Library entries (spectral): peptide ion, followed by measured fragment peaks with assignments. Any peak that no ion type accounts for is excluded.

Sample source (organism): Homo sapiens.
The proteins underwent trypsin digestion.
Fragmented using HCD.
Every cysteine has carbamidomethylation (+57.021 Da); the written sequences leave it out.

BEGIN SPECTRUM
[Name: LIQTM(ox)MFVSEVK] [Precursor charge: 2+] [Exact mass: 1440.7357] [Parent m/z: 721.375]
ProductMz	I	label
129.102	108	y1-H2O
130.086	63	y1-NH3
147.113	199	y1
199.181	999	a2
212.103	57	int(QT-H2O)
217.082	53	int(SE)
227.175	312	b2
230.113	82	int(QT)
242.149	105	int(IQ)
246.181	291	y2
316.151	27	int(VSE)
355.235	147	b3
357.213	31	y3-H2O
375.224	63	y3
456.283	32	b4
462.255	481	y4
561.326	353	y5
599.286	558	y10-H2O++
608.289	27	y10++
655.829	23	y11-H2O++
656.331	30	y11-H2O++ isotope
708.395	367	y6
839.435	355	y7
980.490	29	b8
986.472	194	y8
1023.519	331	y9-CH4SO
1087.516	458	y9
1151.577	232	y10-CH4SO
1197.561	67	y10-H2O
1198.550	128	y10-NH3
1215.576	332	y10
END SPECTRUM
Reliability: very strong, 99%

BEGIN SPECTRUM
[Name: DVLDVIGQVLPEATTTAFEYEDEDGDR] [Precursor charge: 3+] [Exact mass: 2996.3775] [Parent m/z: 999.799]
ProductMz	I	label
120.081	90	immonium F
175.119	205	y1
186.087	138	int(GQ)
187.108	317	a2
199.108	65	int(PE-CO)
215.103	520	b2
227.102	179	int(PE)
277.118	108	int(FE)
285.156	252	int(GQV)
298.140	265	int(PEA)
299.171	92	int(IGQ)
328.187	379	b3
347.167	553	y3
398.241	179	int(VIGQ)
399.187	163	int(PEAT)
427.254	71	int(VLDV)
443.213	945	b4
462.194	212	y4
514.288	221	a5
524.271	78	b5-H2O
542.282	999	b5
573.225	70	y5-H2O
591.237	286	y5
627.370	80	a6
655.367	393	b6
706.262	485	y6
712.387	138	b7
817.294	68	y7-H2O
835.306	461	y7
840.446	196	b8
921.505	66	b9-H2O
939.514	527	b9
973.398	273	y17++
1029.943	122	y18++
1052.598	301	b10
1109.400	124	y9-H2O
1127.412	621	y9
1274.481	940	y10
1345.517	368	y11
1446.562	249	y12
1547.621	120	y13
1648.668	80	y14
1945.794	93	y17
END SPECTRUM
Reliability: very strong, 99%

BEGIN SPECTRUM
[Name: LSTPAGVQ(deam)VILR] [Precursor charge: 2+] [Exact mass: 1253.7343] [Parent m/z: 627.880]
ProductMz	I	label
129.104	83	int(GV-CO)
141.105	185	int(PA-CO)
157.100	32	int(GV)
158.094	27	y1-NH3
169.100	208	int(PA)
171.115	113	int(TP-CO)
173.131	87	a2
175.121	207	y1
181.100	41	int(TP-H2O)
183.115	161	b2-H2O
199.111	47	int(TP)
201.126	108	b2
226.121	95	int(PAG)
228.137	43	int(AGV)
229.122	43	int(VQ(deam))
252.137	195	int(TPA-H2O)
270.147	37	int(TPA)
284.165	250	b3-H2O
288.207	35	y2
325.191	74	int(PAGV)
401.291	78	y3
477.303	207	y9++
500.363	142	y4
518.817	121	y10-H2O++
527.823	40	y10++
728.481	91	y6
785.498	779	y7
856.539	516	y8
953.591	999	y9
1054.648	105	y10
END SPECTRUM
Reliability: very strong, 99%

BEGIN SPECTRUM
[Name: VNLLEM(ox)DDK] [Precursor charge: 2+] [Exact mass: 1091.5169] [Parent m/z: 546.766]
ProductMz	I	label
129.102	178	y1-H2O
130.086	47	y1-NH3
147.112	87	y1
186.123	85	a2
197.091	177	b2-NH3
214.118	999	b2
262.139	175	y2
327.201	223	b3
377.168	51	y3
460.206	54	y4-CH4SO
524.201	209	y4
589.248	315	y5-CH4SO
635.231	199	y5-H2O
653.244	709	y5
702.328	351	y6-CH4SO
766.329	687	y6
815.411	392	y7-CH4SO
879.410	507	y7
929.459	231	y8-CH4SO
976.428	155	y8-NH3
993.456	285	y8
END SPECTRUM
Reliability: very strong, 99%